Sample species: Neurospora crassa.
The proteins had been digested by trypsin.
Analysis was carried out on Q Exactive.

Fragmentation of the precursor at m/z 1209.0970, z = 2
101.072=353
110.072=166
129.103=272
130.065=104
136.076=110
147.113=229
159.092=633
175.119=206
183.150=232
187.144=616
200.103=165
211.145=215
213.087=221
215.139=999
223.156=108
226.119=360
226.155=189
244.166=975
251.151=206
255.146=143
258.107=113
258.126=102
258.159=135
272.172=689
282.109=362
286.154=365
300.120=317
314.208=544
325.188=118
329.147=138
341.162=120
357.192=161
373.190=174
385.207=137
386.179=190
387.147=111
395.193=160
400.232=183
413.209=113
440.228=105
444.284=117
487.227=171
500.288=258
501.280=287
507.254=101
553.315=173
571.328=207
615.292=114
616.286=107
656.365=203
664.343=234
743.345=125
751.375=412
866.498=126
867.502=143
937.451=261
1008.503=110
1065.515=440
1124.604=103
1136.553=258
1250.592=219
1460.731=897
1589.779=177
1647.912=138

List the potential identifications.
TIVWAQEEPLNAGAWSYTQPR (99%)

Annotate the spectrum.
Q immonium at 101.072, Y immonium at 136.076, W immonium at 159.092, y1+ at 175.119, int(PL-CO) at 183.150, a2+ at 187.144, int(AQ) at 200.103, int(PL) at 211.145, b2+ at 215.139, int(QP) at 226.119, y2-NH3+ at 255.146, int(QE) at 258.107, int(WA) at 258.126, int(VW-CO) at 258.159, y2+ at 272.172, int(VW) at 286.154, b3+ at 314.208, int(PLN) at 325.188, int(AQE) at 329.147, int(VWA) at 357.192, y3+ at 400.232, b4+ at 500.288, y4+ at 501.280, b5-H2O+ at 553.315, b5+ at 571.328, y5+ at 664.343, y6+ at 751.375, y7+ at 937.451, y8+ at 1008.503, y9+ at 1065.515, y10+ at 1136.553, y11+ at 1250.592, y13+ at 1460.731, y14+ at 1589.779